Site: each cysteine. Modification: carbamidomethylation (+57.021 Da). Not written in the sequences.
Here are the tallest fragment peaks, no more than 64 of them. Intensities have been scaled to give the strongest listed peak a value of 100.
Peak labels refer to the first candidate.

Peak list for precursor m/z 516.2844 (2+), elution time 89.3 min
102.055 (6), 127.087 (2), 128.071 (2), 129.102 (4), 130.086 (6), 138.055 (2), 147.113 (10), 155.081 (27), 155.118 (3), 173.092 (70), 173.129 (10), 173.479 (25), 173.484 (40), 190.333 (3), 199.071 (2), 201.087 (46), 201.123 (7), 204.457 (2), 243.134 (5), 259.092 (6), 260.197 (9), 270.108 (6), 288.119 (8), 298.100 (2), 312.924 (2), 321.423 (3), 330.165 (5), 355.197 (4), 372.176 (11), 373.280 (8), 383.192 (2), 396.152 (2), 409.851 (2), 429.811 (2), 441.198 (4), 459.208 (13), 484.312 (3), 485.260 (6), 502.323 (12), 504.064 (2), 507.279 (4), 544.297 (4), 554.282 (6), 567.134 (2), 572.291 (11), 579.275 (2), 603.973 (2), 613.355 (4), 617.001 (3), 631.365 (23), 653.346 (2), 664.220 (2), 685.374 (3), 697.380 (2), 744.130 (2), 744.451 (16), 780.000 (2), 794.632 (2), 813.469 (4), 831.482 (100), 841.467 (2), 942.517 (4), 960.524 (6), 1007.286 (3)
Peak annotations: 102.06 [imm E], 129.10 [y1-H2O], 130.09 [y1-NH3], 147.11 [y1], 173.09 [a2], 173.13 [SL-CO internal], 201.09 [b2], 201.12 [SL internal], 243.13 [LE internal], 259.09 [EE internal], 260.20 [y2], 270.11 [b3-H2O], 288.12 [b3], 330.17 [ESL internal], 372.18 [LEE internal], 373.28 [y3], 383.19 [b4-H2O], 459.21 [ESLE internal], 484.31 [y4-H2O], 485.26 [LEEL internal], 502.32 [y4], 507.28 [p-H2O++], 613.36 [y5-H2O], 631.37 [y5], 744.45 [y6], 813.47 [y7-H2O], 831.48 [y7], 942.52 [y8-H2O], 960.52 [y8]
Putative peptide: AESLEELLK (high)
Modified residues: none
Calculated monoisotopic mass: 1030.5546 Da
Explained intensity: 69%
Bond coverage: 8 of 8
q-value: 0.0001
Source protein: Phosphoglycerate dehydrogenase (CHLRE_07g344550v5, A0A2K3DKU5)
Residues: 282-290
Protein's organism: Chlamydomonas reinhardtii
Measured neutral mass: 1030.554 Da

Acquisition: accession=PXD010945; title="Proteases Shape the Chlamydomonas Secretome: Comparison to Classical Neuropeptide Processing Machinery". Material from Chlamydomonas reinhardtii was analysed. Sample details: material: soluble secretome of mating gametes; extract: SDS-PAGE gel slice, tryptic digest. The proteins had been digested by trypsin. For these measurements the instrument was Orbitrap Fusion and fragmentation was done by HCD.